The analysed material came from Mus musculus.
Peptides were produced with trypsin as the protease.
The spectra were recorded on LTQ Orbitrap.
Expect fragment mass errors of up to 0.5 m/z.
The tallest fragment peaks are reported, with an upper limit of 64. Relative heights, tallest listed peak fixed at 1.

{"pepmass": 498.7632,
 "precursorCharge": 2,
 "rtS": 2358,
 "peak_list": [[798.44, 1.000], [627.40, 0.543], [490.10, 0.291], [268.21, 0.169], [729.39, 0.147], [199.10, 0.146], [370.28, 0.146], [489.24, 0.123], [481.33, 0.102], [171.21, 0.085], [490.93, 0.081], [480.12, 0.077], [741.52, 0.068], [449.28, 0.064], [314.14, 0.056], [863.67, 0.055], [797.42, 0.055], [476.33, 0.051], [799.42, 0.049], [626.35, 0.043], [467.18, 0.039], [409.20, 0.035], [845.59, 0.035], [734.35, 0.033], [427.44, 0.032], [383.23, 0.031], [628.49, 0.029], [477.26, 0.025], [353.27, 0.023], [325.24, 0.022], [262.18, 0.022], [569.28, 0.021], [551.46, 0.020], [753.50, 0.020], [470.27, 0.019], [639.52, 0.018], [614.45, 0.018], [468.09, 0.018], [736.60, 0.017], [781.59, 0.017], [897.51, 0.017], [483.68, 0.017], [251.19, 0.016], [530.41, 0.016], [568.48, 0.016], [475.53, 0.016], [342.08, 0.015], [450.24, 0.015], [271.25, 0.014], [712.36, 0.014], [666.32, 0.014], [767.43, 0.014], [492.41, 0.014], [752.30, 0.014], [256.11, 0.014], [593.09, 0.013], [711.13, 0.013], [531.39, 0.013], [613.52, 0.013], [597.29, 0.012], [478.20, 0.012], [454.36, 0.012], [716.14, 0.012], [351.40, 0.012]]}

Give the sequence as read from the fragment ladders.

The precursor, m/z 498.7632 with charge state 2+, has neutral mass 995.512 Da.

y series, C-terminal end first, starting from the mass of water plus a proton (19.018):
y(n) 268.21: +249.19 = a gap that this step does not resolve
y(n) 383.23: +115.02 = D
y(n) 627.40: +244.17 = perhaps D + E, or F + P, or L/I + M, or M(+15.99) + P (order unknown)
y(n) 741.52: +114.12 = N
y(n) 798.44: +56.92 = G
Going from the last y ion to the whole peptide (MH+): 198.08 = perhaps P + T, or V + V (order unknown)

With a proton (1.007) as the starting point, the b ladder from the N-terminus reads:
b2 199.10: +198.09 = perhaps P + T, or V + V (order unknown)
b4 370.28: +171.18 = perhaps G + N (order unknown)
b5 467.18: +96.90 = P
b7 729.39: +262.21 = perhaps D + F, or D + M(+15.99), or M + M, or V + Y (order unknown)
The last b ion falls 249.12 short of MH+ minus water, which corresponds to a gap that this step does not resolve

b 467.18 plus y 383.23 differs from the neutral mass plus two protons by 147.12 = F

The steps fix [198.09 Da]GNPFD[249.19 Da], where a mass stands for residues that they leave open.

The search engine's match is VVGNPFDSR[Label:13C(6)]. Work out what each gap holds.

- VV: calculated 198.137, observed 198.09
- SR[Label:13C(6)]: calculated 249.153, observed 249.19
Whole peptide: calculated 995.513 Da, measured 995.512.

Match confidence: 0.99
Assignments: a2+ 171.21, b2+ 199.10, y2+ 268.21, y5++ 314.14, b4-NH3+ 353.27, b4+ 370.28, y3+ 383.23, b5+ 467.18, prec-H2O++ 490.10, y5+ 627.40, y5+ 13C 628.49, b7+ 729.39, y6+ 741.52, y7+ 798.44